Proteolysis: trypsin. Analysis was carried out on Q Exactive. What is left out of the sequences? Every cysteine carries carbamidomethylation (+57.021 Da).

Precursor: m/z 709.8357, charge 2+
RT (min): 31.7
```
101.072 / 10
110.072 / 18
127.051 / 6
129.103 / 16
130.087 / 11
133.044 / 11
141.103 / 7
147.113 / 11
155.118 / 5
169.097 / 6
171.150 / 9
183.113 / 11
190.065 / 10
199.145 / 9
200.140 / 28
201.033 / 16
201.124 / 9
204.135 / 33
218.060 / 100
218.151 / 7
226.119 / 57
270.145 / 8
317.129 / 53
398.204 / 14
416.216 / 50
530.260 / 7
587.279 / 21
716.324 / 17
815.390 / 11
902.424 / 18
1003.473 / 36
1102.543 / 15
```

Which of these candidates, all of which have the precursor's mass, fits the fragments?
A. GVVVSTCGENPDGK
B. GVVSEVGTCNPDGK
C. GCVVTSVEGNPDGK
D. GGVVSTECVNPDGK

Option C.

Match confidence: 0.99
Explained peaks:
ion	m/z
b2	218.060
b3	317.129
y4	416.216
y10	1003.473
y2	204.135
y6	587.279
y9	902.424
y7	716.324
y1-H2O	129.103
y11	1102.543
y4-H2O	398.204
int. VT-H2O	183.113
y1-NH3	130.087
y8	815.390
imm. C(cam)	133.044
y1	147.113
a2	190.065
int. VV-CO	171.150
int. VT	201.124
int. VV	199.145
y5	530.260